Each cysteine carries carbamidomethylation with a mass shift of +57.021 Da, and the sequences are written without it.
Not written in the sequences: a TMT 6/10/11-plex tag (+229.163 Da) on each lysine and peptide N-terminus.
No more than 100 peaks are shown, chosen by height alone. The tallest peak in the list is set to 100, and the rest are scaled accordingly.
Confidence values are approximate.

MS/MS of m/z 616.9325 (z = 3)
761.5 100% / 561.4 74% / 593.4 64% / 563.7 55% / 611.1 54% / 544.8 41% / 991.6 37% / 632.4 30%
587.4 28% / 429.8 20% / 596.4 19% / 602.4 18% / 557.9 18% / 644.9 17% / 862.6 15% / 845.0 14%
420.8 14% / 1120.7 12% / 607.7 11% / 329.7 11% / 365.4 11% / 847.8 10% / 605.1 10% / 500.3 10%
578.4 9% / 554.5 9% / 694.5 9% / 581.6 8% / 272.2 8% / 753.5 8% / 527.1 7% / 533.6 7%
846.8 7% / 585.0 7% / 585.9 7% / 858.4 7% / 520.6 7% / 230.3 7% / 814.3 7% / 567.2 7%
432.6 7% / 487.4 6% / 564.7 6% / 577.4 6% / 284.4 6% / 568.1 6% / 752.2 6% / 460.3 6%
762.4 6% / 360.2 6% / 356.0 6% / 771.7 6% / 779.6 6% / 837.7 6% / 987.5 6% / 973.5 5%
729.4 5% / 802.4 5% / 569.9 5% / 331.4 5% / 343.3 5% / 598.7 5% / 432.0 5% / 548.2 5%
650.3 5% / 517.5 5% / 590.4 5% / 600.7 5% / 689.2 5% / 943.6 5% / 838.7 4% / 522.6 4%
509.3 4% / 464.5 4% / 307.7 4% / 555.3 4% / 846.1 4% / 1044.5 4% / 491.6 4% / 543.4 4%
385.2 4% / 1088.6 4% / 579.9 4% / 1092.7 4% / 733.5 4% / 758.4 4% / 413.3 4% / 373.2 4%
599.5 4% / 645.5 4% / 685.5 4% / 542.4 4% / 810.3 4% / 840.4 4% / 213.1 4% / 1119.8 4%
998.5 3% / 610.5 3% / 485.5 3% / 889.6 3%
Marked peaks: 500.3: y5; 729.4: y7 +TQ; 858.4: y8 +E; 987.5: y9 +E; 1088.6: y10 +T; 331.4: b1 +T; 561.4: b3 +TE; 632.4: b4 +A; 862.6: b6 +ET; 991.6: b7 +E; 1120.7: b8 +E; 845.0: b13 2+; 543.4: b3-H2O; 602.4: b9-H2O 2+; 761.5: b5 or b12 2+; 611.1: precursor-H2O 3+
Leading candidate: TTEAETEETQTAEAA and a calcium ion in place of two protons (+37.947 Da), position not fixed by the fragments (highly likely, 90%)
From protein: Large ribosomal subunit protein uL1m (Mrpl1, Q99N96); Taxon: Mus musculus; Observed mass: 1847.776 Da

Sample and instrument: Species: Mus musculus. Recorded for this sample: strain: Diversity Outbred; material: heart; mixed in run: 10 mice of ages 6, 12 and 18 months, both sexes. The protease used was trypsin. Recorded with CID fragmentation (instrument: Orbitrap Fusion). MS2 resolution: low (0.5 m/z tolerance).